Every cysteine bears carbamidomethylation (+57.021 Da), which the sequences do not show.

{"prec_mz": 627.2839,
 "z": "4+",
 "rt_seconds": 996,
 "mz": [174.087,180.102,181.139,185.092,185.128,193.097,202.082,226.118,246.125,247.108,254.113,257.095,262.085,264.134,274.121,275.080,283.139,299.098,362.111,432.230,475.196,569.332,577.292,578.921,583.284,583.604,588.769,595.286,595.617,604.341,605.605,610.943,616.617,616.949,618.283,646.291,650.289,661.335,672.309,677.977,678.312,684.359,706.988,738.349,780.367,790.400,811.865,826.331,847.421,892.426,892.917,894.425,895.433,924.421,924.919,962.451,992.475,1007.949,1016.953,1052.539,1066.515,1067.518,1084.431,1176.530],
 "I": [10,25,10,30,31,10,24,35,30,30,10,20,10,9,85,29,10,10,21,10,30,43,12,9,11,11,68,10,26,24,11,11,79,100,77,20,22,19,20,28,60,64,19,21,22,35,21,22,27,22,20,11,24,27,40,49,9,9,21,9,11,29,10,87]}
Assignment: LCNSPSPQM[Oxidation]NGKPCEGEARETK
Match confidence: 90%
Not ruled out: none
PTMs: oxidation on M9; Molecular formula: C99H164N32O38S3; Calculated mass: 2505.1046 Da; Source protein: Thrombospondin-1 (THBS1, P07996); Protein positions: 461-482; Taxon: Homo sapiens; Precursor neutral mass: 2505.106 Da; Residues whose order the peaks leave open: L1-C2, P5-S6, P7-Q8, N10-K12, P13-E15, G16-E17, A18-K22
What each peak is:
y3-H2O^2+ 180.102
a2 246.125
b2 274.121
internal CNS 362.111
b4 475.196
y10^2+ 588.769
y5 604.341
y16^3+ 616.617
y16^3+ 13C 616.949
internal PQM[Oxidation]NGK 672.309
y18^3+ 677.977
y18^3+ 13C 678.312
y19^3+ 706.988
y13^2+ 738.349
y7 790.400
y14^2+ 811.865
y16-CH4SO^2+ 892.426
y16^2+ 924.421
y16^2+ 13C 924.919
y18-NH3^2+ 1007.949
y10 1176.530

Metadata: The origin of the sample is Homo sapiens. The sample: strain: MDA-MB-231; material: conditioned medium (secretome); method: SILAC, Q Exactive. For digestion, trypsin was used. Peptide fragmentation: HCD.